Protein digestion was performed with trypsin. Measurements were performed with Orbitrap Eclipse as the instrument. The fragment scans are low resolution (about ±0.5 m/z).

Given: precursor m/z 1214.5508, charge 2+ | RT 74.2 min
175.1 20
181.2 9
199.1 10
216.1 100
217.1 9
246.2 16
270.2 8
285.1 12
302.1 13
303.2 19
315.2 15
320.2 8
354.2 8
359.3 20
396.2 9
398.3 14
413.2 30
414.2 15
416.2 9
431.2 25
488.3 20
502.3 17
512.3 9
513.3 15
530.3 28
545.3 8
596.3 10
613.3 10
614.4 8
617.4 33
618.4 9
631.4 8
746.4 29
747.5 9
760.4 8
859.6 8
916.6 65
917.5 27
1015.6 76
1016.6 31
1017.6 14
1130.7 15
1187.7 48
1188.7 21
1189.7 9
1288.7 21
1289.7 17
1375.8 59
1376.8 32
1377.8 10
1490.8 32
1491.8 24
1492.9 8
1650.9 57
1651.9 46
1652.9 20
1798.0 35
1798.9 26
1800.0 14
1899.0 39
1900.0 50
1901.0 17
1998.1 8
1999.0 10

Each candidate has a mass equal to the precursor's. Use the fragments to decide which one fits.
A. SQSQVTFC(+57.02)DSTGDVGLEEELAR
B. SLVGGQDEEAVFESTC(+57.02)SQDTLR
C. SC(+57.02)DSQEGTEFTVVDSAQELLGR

SQSQVTFC(+57.02)DSTGDVGLEEELAR, option A. Tally of matched b and y ions: 23 for A, 2 for B and 1 for C.

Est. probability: 0.99
Peak identities: y1 +R (175.1); y2 +A (246.2); y3 +L (359.3); y4 +E (488.3); y5 +E (617.4); y6 +E (746.4); y7 +L (859.6); y8 +G (916.6); y9 +V (1015.6); y10 +D (1130.7); y11 +G (1187.7); y12 +T (1288.7); y13 +S (1375.8); y14 +D (1490.8); y15 +C(+57.02) (1650.9); y16 +F (1798.0); y17 +T (1899.0); y18 +V (1998.1); b2 +SQ (216.1); b3 +S (303.2); b4 +Q (431.2); b5 +V (530.3); b6 +T (631.4); b2-NH3 (199.1); b3-H2O (285.1); b4-H2O (413.2); b5-H2O (512.3); b5-NH3 (513.3); b6-H2O (613.3); b7-H2O (760.4); a5 (502.3); y5 isotope (618.4); y6 isotope (747.5); y8 isotope (917.5); y9 isotope (1016.6); y11 isotope (1188.7); y12 isotope (1289.7); y13 isotope (1376.8); y14 isotope (1491.8); y15 isotope (1651.9); y16 isotope (1798.9); y17 isotope (1900.0); y18 isotope (1999.0)